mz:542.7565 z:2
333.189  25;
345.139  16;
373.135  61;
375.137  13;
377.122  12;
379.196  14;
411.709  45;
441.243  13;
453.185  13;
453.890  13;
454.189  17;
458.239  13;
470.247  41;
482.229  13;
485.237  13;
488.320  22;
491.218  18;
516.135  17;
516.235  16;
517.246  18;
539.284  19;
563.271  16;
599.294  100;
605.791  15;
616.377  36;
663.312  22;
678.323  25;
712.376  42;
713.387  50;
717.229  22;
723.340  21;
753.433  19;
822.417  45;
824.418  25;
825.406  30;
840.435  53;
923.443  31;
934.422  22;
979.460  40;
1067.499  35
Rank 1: DEQIEHWK, probability 0.99
PTMs: none; Chemical formula: C48H69N13O16; Theoretical neutral mass: 1083.4985 Da; Precursor mass error: -0.1 ppm; Bond coverage: 6 of 7; Protein match: Lysine-specific histone demethylase 1A (KDM1A, O60341); Position in protein: 425-432; Species: Homo sapiens; Measured neutral mass: 1083.498 Da; Residues whose order the peaks leave open: W7-K8
Fragment annotation: 333.19: y2, 345.14: a3, 373.14: b3, 411.71: y6-H2O^2+, 453.19: int(EHW), 470.25: y3, 485.24: y7^2+, 599.29: y4, 712.38: y5, 822.42: y6-H2O, 840.44: y6

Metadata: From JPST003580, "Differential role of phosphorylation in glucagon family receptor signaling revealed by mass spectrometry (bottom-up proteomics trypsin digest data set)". In terms of species, the sample is from Homo sapiens. Conditions of this sample: strain: FreeStyle 293-F; material: cells; treatment: GIP (1-42); dose: 1 µM; time: 10 min. Enzyme used for proteolysis: trypsin.